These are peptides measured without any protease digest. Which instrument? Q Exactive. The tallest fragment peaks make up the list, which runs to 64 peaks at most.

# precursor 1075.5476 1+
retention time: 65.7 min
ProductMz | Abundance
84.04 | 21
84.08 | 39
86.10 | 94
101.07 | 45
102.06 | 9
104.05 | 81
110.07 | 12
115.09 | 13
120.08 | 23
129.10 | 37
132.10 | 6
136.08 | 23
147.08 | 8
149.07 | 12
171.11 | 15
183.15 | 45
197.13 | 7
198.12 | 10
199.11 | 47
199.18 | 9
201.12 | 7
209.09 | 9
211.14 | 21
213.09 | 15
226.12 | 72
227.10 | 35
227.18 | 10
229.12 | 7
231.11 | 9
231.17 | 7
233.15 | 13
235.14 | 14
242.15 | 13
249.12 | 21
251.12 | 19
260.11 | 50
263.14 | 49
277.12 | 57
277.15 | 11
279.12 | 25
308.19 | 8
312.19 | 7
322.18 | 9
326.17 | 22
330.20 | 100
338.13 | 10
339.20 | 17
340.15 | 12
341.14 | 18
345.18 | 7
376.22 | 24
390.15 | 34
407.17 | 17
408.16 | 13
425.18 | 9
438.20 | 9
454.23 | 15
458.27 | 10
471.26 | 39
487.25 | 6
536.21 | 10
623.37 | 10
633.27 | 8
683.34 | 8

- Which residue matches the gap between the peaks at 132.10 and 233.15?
  Gap of 101.05 observed, consistent with residue mass 101.05 for threonine (T).

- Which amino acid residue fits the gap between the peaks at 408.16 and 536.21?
  A residue mass of 128.06, that of glutamine (Q), matches the observed gap of 128.05.

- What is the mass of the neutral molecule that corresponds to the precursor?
  Take the m/z, subtract 1.00728, multiply what remains by 1, and you get 1074.540 Da.

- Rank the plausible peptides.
  EFMQPIPTI
Confidence: 0.99

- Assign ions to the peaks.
  y3 at 330.20 | Imm-L/I at 86.10 | Imm-M at 104.05 | b2 at 277.12 | Imm-Q at 101.07 | Imm-F at 120.08 | a2 at 249.12 | Imm-E-H2O at 84.04 | int(QPI) at 339.20 | int(FMQ) at 407.17 | y2 at 233.15 | b3 at 408.16 | b4 at 536.21 | a1 at 102.06 | b5 at 633.27 | int(PIP) at 308.19 | y3-H2O at 312.19 | y1 at 132.10

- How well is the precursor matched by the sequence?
  -1.5 ppm, based on a calculated m/z of 1075.5492.

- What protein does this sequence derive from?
  E3 ubiquitin-protein ligase TRIM23 (TRIM23, P36406), residues 428 to 436.